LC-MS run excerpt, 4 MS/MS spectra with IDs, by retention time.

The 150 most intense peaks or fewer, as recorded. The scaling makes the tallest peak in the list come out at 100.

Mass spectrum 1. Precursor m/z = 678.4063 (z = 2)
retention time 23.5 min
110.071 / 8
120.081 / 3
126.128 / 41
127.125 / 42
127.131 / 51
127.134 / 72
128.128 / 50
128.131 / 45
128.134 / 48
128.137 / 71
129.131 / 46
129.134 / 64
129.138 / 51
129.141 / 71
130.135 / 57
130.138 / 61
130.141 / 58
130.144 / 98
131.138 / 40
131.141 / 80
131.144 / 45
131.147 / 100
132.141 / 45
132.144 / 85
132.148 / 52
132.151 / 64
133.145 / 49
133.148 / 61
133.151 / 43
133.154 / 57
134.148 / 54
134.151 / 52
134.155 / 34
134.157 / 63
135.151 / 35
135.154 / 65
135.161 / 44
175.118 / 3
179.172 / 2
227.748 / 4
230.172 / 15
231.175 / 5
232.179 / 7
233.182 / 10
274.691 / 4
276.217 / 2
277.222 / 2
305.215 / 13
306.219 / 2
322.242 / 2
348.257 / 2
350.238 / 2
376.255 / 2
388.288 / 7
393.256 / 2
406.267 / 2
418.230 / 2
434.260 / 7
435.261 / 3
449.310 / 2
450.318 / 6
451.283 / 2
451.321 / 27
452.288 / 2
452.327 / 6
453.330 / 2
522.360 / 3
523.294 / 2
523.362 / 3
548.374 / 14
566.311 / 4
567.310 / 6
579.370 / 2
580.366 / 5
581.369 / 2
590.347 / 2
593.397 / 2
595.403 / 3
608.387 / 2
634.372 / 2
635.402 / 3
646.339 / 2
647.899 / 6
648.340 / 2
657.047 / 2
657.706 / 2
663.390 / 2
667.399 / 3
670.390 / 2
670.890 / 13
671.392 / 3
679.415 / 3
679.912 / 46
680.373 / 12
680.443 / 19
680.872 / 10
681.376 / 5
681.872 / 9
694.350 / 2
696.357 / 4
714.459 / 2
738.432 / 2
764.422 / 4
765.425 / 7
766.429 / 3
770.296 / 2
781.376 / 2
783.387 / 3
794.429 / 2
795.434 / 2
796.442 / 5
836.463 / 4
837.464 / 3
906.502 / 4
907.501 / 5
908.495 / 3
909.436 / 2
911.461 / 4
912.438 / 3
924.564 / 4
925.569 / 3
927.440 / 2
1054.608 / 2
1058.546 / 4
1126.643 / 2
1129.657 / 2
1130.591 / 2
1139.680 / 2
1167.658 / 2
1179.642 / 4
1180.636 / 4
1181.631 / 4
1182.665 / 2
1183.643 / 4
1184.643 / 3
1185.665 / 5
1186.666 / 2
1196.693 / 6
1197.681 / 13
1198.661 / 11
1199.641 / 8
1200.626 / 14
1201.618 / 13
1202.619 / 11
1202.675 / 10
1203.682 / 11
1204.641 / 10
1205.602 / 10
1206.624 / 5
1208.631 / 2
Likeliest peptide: (+304.21)-ESLEAAK(+304.21) (confidence 90%)
Modified residues: a TMTpro tag on the N-terminus and a TMTpro tag on K7
Formula: C47[13C]14H104N10[15N]4O19
Protein: Zinc finger CCCH domain-containing protein 18 (ZC3H18, Q86VM9)
Peak identities:
451.32 → y1
522.36 → y2
593.40 → y3
434.26 → b1
634.37 → b3
406.27 → a1
305.22 → whole tag
126.13 → reporter
127.13 → reporter
127.13 → reporter
127.13 → reporter
128.13 → reporter
128.13 → reporter
128.13 → reporter
128.14 → reporter
129.13 → reporter
129.13 → reporter
129.14 → reporter
129.14 → reporter
130.14 → reporter
130.14 → reporter
130.14 → reporter
130.14 → reporter
131.14 → reporter
131.14 → reporter
131.14 → reporter
131.15 → reporter
132.14 → reporter
132.14 → reporter
132.15 → reporter
132.15 → reporter
133.15 → reporter
133.15 → reporter
133.15 → reporter
133.15 → reporter
134.15 → reporter
134.15 → reporter
134.16 → reporter
134.16 → reporter
135.15 → reporter
135.15 → reporter
135.16 → reporter
306.22 → whole tag isotope
435.26 → b1 isotope
452.33 → y1 isotope
453.33 → y1 2nd isotope

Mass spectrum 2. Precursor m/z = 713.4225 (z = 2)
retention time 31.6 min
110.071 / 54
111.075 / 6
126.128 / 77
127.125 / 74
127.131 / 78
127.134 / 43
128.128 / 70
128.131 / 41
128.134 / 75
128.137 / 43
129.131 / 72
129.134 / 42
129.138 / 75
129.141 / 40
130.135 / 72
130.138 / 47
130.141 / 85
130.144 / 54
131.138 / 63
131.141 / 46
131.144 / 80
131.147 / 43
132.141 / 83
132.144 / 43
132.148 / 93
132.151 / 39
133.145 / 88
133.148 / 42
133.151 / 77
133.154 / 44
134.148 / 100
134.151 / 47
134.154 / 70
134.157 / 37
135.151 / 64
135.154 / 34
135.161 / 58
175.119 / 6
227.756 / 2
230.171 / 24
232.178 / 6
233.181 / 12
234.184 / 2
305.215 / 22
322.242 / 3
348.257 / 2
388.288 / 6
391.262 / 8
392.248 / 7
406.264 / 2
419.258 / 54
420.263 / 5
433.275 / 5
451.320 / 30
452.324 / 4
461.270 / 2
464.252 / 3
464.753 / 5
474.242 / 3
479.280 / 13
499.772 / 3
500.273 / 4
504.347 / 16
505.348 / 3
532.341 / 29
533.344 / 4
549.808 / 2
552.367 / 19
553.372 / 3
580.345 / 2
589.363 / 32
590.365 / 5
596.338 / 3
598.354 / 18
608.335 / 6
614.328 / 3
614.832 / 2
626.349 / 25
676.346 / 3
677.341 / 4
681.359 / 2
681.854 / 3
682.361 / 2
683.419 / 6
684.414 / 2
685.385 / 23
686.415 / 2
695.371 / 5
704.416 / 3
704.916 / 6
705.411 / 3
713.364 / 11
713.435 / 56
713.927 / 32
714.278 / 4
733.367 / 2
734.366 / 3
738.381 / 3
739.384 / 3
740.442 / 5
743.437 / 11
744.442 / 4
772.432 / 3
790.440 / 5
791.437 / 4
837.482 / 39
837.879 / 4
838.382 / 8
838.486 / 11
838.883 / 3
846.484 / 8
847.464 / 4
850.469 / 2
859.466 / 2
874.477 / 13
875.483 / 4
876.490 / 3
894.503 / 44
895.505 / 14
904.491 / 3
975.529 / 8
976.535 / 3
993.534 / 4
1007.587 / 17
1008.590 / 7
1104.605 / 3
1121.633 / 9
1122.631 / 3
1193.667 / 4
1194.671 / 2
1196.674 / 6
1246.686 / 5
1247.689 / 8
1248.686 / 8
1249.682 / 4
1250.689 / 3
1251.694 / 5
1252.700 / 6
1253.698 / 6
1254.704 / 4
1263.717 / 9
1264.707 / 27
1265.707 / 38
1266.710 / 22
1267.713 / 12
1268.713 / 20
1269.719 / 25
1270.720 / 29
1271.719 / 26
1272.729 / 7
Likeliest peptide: (+304.21)-NLGPGMTK(+304.21) (confidence 99%)
Modified residues: a TMTpro tag on the N-terminus and a TMTpro tag on K8
Formula: C50[13C]14H110N12[15N]4O17S
Protein: Vinculin (VCL, P18206)
Peak identities:
451.32 → y1
552.37 → y2
837.48 → y5
894.50 → y6
1007.59 → y7
419.26 → b1
532.34 → b2
589.36 → b3
686.42 → b4
743.44 → b5
874.48 → b6
975.53 → b7
391.26 → a1
504.35 → a2
846.48 → a6
704.42 → precursor-H2O++
305.22 → whole tag
126.13 → reporter
127.13 → reporter
127.13 → reporter
127.13 → reporter
128.13 → reporter
128.13 → reporter
128.13 → reporter
128.14 → reporter
129.13 → reporter
129.13 → reporter
129.14 → reporter
129.14 → reporter
130.14 → reporter
130.14 → reporter
130.14 → reporter
130.14 → reporter
131.14 → reporter
131.14 → reporter
131.14 → reporter
131.15 → reporter
132.14 → reporter
132.14 → reporter
132.15 → reporter
132.15 → reporter
133.15 → reporter
133.15 → reporter
133.15 → reporter
133.15 → reporter
134.15 → reporter
134.15 → reporter
134.15 → reporter
134.16 → reporter
135.15 → reporter
135.15 → reporter
135.16 → reporter
420.26 → b1 isotope
452.32 → y1 isotope
505.35 → a2 isotope
533.34 → b2 isotope
553.37 → y2 isotope
590.37 → b3 isotope
744.44 → b5 isotope
838.49 → y5 isotope
875.48 → b6 isotope
876.49 → b6 2nd isotope
895.51 → y6 isotope
976.54 → b7 isotope
1008.59 → y7 isotope

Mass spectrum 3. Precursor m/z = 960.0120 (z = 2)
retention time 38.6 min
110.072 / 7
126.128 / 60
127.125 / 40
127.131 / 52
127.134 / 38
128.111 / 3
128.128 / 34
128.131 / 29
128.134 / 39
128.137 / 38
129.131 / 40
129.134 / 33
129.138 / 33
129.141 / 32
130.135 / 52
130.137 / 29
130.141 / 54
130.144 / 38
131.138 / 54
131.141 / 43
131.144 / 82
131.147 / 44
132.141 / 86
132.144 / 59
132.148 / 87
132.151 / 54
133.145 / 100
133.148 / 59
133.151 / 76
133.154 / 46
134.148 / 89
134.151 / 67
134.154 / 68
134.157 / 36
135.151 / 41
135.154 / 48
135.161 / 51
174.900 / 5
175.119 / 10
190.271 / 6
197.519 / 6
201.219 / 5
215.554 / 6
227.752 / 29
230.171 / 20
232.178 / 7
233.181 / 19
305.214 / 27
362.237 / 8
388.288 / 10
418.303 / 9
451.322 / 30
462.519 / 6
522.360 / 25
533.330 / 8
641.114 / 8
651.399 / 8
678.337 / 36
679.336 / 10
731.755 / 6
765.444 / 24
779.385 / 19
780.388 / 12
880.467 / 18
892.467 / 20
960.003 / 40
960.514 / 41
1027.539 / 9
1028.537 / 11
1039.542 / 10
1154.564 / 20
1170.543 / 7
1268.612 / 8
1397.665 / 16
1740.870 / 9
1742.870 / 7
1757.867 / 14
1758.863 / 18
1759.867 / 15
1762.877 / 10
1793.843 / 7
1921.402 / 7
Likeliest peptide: (+304.21)-GSNDTIFDNEAK(+304.21) (confidence 90%)
Modified residues: a TMTpro tag on the N-terminus and a TMTpro tag on K12
Formula: C70[13C]14H133N17[15N]4O29
Protein: Cytoplasmic phosphatidylinositol transfer protein 1 (PITPNC1, Q9UKF7)
Peak identities:
451.32 → y1
522.36 → y2
651.40 → y3
765.44 → y4
880.47 → y5
1027.54 → y6
362.24 → b1
678.34 → b4
779.39 → b5
892.47 → b6
1039.54 → b7
1154.56 → b8
1268.61 → b9
1397.67 → b10
960.00 → precursor++
305.21 → whole tag
126.13 → reporter
127.13 → reporter
127.13 → reporter
127.13 → reporter
128.13 → reporter
128.13 → reporter
128.13 → reporter
128.14 → reporter
129.13 → reporter
129.13 → reporter
129.14 → reporter
129.14 → reporter
130.14 → reporter
130.14 → reporter
130.14 → reporter
130.14 → reporter
131.14 → reporter
131.14 → reporter
131.14 → reporter
131.15 → reporter
132.14 → reporter
132.14 → reporter
132.15 → reporter
132.15 → reporter
133.15 → reporter
133.15 → reporter
133.15 → reporter
133.15 → reporter
134.15 → reporter
134.15 → reporter
134.15 → reporter
134.16 → reporter
135.15 → reporter
135.15 → reporter
135.16 → reporter
679.34 → b4 isotope
780.39 → b5 isotope
1028.54 → y6 isotope

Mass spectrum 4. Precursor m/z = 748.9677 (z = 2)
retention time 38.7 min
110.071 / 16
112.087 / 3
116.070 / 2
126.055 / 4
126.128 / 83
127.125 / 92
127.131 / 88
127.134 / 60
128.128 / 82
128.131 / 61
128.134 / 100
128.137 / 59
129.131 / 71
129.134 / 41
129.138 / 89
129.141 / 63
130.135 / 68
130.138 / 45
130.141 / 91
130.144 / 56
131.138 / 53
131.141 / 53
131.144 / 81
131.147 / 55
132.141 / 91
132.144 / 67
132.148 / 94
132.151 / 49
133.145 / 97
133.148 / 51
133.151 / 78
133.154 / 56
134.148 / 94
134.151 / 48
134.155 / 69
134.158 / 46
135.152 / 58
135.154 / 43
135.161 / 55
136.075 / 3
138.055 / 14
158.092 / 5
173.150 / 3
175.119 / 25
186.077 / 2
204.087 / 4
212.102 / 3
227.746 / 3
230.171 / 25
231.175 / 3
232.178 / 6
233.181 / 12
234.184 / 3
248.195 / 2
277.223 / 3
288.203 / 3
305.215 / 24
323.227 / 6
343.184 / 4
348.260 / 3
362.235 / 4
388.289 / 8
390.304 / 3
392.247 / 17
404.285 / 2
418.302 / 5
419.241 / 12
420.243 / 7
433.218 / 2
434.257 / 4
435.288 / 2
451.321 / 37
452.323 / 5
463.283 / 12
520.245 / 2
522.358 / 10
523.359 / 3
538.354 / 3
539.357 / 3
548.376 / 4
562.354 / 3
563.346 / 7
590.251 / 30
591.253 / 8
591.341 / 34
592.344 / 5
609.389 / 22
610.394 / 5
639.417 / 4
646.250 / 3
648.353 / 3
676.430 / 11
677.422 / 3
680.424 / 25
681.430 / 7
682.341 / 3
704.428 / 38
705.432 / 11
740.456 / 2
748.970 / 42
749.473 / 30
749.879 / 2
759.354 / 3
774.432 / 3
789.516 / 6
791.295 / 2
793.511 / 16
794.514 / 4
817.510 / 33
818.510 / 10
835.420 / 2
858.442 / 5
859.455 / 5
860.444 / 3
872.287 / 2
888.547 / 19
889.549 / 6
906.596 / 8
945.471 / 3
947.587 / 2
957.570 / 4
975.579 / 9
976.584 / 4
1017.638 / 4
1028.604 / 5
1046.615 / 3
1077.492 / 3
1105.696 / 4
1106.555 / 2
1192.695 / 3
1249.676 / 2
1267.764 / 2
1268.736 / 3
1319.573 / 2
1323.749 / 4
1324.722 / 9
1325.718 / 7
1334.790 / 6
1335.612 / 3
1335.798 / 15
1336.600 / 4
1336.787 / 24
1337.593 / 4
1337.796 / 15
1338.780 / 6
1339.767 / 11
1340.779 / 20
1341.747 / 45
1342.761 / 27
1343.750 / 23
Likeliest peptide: (+304.21)-SAQLIASAK(+304.21) (confidence 99%)
Modified residues: a TMTpro tag on the N-terminus and a TMTpro tag on K9
Formula: C54[13C]14H119N13[15N]4O19
Protein: E3 ubiquitin-protein ligase RNF213 (RNF213, Q63HN8)
Peak identities:
451.32 → y1
522.36 → y2
609.39 → y3
680.42 → y4
793.51 → y5
906.60 → y6
1105.70 → y8
392.25 → b1
463.28 → b2
591.34 → b3
704.43 → b4
817.51 → b5
888.55 → b6
975.58 → b7
1046.62 → b8
957.57 → b7-H2O
1028.60 → b8-H2O
435.29 → a2
563.35 → a3
676.43 → a4
789.52 → a5
947.59 → a7
740.46 → precursor-NH3++
748.97 → precursor++
305.22 → whole tag
126.13 → reporter
127.13 → reporter
127.13 → reporter
127.13 → reporter
128.13 → reporter
128.13 → reporter
128.13 → reporter
128.14 → reporter
129.13 → reporter
129.13 → reporter
129.14 → reporter
129.14 → reporter
130.14 → reporter
130.14 → reporter
130.14 → reporter
130.14 → reporter
131.14 → reporter
131.14 → reporter
131.14 → reporter
131.15 → reporter
132.14 → reporter
132.14 → reporter
132.15 → reporter
132.15 → reporter
133.15 → reporter
133.15 → reporter
133.15 → reporter
133.15 → reporter
134.15 → reporter
134.15 → reporter
134.16 → reporter
134.16 → reporter
135.15 → reporter
135.15 → reporter
135.16 → reporter
452.32 → y1 isotope
523.36 → y2 isotope
592.34 → b3 isotope
610.39 → y3 isotope
681.43 → y4 isotope
705.43 → b4 isotope
749.47 → precursor++ isotope
794.51 → y5 isotope
818.51 → b5 isotope
889.55 → b6 isotope
976.58 → b7 isotope

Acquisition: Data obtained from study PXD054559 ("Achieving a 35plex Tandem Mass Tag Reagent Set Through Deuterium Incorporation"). Species of origin: Homo sapiens. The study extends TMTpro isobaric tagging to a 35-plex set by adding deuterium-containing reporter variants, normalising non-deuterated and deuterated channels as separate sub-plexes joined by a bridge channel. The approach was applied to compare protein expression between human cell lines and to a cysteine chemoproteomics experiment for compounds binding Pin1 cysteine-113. Sample conditions: material: cells. Proteins were proteolysed with trypsin. Acquired with HCD fragmentation.